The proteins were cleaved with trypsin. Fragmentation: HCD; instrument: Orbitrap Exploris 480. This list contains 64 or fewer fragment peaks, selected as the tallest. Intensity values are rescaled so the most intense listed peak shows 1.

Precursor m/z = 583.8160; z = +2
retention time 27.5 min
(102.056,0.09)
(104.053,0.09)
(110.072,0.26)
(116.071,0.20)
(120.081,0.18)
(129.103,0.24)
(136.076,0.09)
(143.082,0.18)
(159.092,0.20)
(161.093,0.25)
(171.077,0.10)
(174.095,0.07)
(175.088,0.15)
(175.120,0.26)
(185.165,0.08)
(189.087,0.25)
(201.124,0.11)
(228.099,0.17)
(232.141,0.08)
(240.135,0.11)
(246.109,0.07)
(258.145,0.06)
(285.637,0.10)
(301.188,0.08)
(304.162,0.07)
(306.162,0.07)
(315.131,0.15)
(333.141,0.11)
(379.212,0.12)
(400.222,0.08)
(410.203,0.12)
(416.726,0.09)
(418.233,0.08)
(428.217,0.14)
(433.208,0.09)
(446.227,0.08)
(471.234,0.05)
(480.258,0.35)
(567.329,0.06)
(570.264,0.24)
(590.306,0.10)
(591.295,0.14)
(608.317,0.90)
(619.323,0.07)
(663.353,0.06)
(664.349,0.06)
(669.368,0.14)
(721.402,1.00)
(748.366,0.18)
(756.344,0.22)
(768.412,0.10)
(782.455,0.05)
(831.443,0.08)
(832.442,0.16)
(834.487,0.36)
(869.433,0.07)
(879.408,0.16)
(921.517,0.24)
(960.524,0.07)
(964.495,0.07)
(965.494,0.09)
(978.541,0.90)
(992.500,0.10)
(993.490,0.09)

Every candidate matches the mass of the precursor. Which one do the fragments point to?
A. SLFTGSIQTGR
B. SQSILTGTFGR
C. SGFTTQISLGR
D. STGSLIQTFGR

Choice D (STGSLIQTFGR).

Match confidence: secure
Ions assigned: 120.081 -> F immonium, 161.093 -> a(2)+, 171.077 -> b(2)-H2O+, 175.120 -> y(1)+, 189.087 -> b(2)+, 201.124 -> int SL, 228.099 -> b(3)-H2O+, 232.141 -> y(2)+, 240.135 -> int GSL-H2O, 246.109 -> b(3)+, 258.145 -> int GSL, 315.131 -> b(4)-H2O+, 333.141 -> b(4)+, 379.212 -> y(3)+, 418.233 -> a(5)+, 428.217 -> b(5)-H2O+, 446.227 -> b(5)+, 480.258 -> y(4)+, 590.306 -> y(5)-H2O+, 591.295 -> y(5)-NH3+, 608.317 -> y(5)+, 721.402 -> y(6)+, 834.487 -> y(7)+, 921.517 -> y(8)+, 960.524 -> y(9)-H2O+, 978.541 -> y(9)+, 992.500 -> b(10)+